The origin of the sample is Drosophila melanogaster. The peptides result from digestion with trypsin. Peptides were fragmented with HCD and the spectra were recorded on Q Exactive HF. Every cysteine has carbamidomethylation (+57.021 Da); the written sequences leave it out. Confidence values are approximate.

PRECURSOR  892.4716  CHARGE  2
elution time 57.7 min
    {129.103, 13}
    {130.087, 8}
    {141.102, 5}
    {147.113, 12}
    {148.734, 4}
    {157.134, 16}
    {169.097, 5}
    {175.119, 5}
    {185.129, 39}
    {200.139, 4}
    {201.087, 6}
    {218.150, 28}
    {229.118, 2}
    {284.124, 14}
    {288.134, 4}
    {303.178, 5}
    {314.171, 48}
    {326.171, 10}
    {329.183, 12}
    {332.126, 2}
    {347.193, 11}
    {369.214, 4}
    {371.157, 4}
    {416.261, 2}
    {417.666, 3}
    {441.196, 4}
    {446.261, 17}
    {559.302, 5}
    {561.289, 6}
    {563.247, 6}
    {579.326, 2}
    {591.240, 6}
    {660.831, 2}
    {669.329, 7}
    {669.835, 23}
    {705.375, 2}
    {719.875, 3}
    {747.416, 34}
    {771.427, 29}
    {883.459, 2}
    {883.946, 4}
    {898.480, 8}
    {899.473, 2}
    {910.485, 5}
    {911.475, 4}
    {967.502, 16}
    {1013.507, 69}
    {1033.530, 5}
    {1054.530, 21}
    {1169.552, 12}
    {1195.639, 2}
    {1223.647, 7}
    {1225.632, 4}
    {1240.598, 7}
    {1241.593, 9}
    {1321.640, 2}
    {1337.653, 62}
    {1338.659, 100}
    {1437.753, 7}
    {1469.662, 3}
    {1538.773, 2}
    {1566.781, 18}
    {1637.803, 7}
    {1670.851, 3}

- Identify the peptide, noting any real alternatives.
  FSAPRPLEDPLDVEAK
Confidence: highly likely, 90%

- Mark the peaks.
  129.103 is y1-H2O+; 130.087 is y1-NH3+; 141.102 is int. AP-CO; 147.113 is y1+; 169.097 is int. AP; 200.139 is y2-H2O+; 201.087 is int. EA; 218.150 is y2+; 229.118 is int. LD; 288.134 is b3-H2O+; 326.171 is int. DPL; 329.183 is y3-H2O+; 347.193 is y3+; 441.196 is int. DPLD; 446.261 is y4+; 559.302 is b5+; 561.289 is y5+; 660.831 is b12-H2O++; 669.835 is b12++; 771.427 is y7+; 883.459 is p-H2O++; 883.946 is p-NH3++; 898.480 is b8+; 1013.507 is b9+; 1223.647 is b11+; 1225.632 is y11+; 1321.640 is b12-NH3+; 1338.659 is b12+; 1566.781 is b14+
Probably co-isolated: LAEMPADSGYPAYLGAR (2+), giving 175.119 is y1+; 185.129 is b2+; 303.178 is y3+; 314.171 is b3+; 416.261 is y4+; 579.326 is y5+; 747.416 is y7+; 910.485 is y8+; 967.502 is y9+; 1054.530 is y10+; 1169.552 is y11+; 1240.598 is y12+; 1337.653 is y13+